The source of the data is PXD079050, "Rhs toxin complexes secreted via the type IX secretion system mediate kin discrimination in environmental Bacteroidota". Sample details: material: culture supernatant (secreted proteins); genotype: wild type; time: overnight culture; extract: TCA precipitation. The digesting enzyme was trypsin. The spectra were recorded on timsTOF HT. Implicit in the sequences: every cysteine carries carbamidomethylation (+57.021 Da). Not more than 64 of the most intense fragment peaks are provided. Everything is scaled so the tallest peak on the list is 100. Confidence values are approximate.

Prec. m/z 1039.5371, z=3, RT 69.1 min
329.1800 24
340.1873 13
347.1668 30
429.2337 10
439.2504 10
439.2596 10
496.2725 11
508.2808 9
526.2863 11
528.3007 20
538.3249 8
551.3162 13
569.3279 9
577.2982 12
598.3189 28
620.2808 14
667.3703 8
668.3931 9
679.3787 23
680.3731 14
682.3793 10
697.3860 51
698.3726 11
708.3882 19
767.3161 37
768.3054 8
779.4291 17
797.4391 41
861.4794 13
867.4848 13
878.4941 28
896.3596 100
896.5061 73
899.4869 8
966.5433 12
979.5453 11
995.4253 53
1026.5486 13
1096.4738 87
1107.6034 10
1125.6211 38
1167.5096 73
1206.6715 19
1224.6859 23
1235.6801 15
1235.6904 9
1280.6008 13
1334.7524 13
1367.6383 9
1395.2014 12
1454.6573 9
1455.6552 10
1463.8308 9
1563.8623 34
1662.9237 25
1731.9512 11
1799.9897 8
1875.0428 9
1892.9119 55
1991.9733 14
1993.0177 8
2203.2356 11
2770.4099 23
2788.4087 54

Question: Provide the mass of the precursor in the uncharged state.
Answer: 3115.589 Da, the result of (m/z minus 1.00728) times 3.

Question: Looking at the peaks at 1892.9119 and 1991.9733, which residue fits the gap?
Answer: The separation is 99.0614, consistent with valine (V) at residue mass 99.0684.

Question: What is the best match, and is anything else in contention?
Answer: SLQPATVTVEVVPEIVSSLATVEM(ox)CIGDR
P(correct): 98%
Not ruled out: none

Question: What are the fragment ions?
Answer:
329.1800: b3
340.1873: PEI internal
347.1668: y3
429.2337: VTVE internal
526.2863: PEIVS internal
569.3279: PATVTV internal
598.3189: b6
620.2808: y5
679.3787: b7-H2O
697.3860: b7
767.3161: y6
896.3596: y7
995.4253: y8
1026.5486: b10
1096.4738: y9
1107.6034: b11-H2O
1125.6211: b11
1167.5096: y10
1206.6715: b12-H2O
1224.6859: b12
1280.6008: y11
1367.6383: y12
1454.6573: y13
1455.6552: y13 M+1
1563.8623: b15
1662.9237: b16
1731.9512: b17-H2O
1892.9119: y17
1991.9733: y18
2203.2356: b22-H2O
2770.4099: b26
2788.4087: y26

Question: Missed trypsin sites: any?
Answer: No, none.

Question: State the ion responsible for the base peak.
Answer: At m/z 896.3596: y7, corresponding to the last 7 residues (EMCIGDR), charge 1+.

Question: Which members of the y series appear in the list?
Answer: y3, y5, y6, y7, y8, y9, y10, y11, y12, y13, y17, y18 and y26.

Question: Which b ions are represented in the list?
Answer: b3, b6, b7, b10, b11, b12, b15, b16 and b26.